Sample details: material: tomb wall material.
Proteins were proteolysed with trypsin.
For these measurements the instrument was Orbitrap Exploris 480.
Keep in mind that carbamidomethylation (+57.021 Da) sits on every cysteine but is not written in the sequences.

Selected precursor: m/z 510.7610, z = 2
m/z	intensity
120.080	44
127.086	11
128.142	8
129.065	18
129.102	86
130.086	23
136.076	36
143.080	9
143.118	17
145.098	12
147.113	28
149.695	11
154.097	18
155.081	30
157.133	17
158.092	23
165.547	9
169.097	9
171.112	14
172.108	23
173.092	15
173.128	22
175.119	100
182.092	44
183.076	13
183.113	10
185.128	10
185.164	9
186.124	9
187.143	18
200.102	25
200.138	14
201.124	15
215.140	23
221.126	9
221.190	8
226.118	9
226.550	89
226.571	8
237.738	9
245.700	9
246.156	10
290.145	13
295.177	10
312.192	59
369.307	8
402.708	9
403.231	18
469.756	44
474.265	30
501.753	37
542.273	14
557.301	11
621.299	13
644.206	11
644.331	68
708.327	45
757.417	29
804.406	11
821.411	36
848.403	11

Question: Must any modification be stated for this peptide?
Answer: Modified: yes (oxidation on M5).

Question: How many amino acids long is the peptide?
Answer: Residue count: 9.

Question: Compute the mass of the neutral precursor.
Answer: 1019.507 Da, found by subtracting 1.00728 from the m/z and multiplying the difference by 2.

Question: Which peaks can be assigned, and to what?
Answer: y1 175.119, y6-64 644.331, y6 708.327, b2-18 182.092, parent-18^2+ 501.753, y7 821.411, y4 474.265, y7-64 757.417, b2 200.102, a2 172.108, y1-17 158.092, y3 403.231, b2-17 183.076, y2 290.145, y5 621.299, y5-64 557.301, b3-18 295.177

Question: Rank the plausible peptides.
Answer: {"QAISM(+15.99)ALDR": "99%"}

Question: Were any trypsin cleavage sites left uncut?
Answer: Missed cleavages: none.

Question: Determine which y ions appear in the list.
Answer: y1, y2, y3, y4, y5, y6 and y7.

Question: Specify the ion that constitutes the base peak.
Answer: m/z 175.119 is assigned as y1, that is, the last residue (R), charge 1+.

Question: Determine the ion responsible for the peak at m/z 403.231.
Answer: The peak at m/z 403.231 belongs to y3, i.e. the last 3 residues (LDR), charge 1+.